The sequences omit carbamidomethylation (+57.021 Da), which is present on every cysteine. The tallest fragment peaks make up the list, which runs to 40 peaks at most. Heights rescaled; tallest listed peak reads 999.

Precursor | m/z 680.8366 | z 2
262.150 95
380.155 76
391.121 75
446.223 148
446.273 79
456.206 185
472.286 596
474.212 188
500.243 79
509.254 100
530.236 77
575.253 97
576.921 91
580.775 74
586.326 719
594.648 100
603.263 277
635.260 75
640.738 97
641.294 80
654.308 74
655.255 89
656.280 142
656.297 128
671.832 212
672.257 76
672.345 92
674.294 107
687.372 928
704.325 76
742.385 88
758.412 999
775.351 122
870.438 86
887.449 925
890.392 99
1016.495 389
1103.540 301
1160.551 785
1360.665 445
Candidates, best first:
  SLGSEEATNPISR - 0.99
Chemical formula: C55H93N17O23
Monoisotopic mass: 1359.6630 Da
Share of listed intensity explained: 82%
Bond coverage: 9 of 12
Residues the ladder does not order: S1-L2, P10-I11, S12-R13
Labelled peaks: 262.150 y2; 446.223 a5; 456.206 b5-H2O; 472.286 y4; 474.212 b5; 500.243 y9-NH3²⁺; 580.775 y11²⁺; 586.326 y5; 603.263 b6; 656.297 b7-H2O; 671.832 p-H2O²⁺; 674.294 b7; 687.372 y6; 758.412 y7; 775.351 b8; 870.438 y8-NH3; 887.449 y8; 1016.495 y9; 1103.540 y10; 1160.551 y11; 1360.665 p

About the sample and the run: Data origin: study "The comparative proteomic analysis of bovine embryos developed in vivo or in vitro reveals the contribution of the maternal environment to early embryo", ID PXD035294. Sample species: Bos taurus. Digested with trypsin. Instrument for these spectra: timsTOF.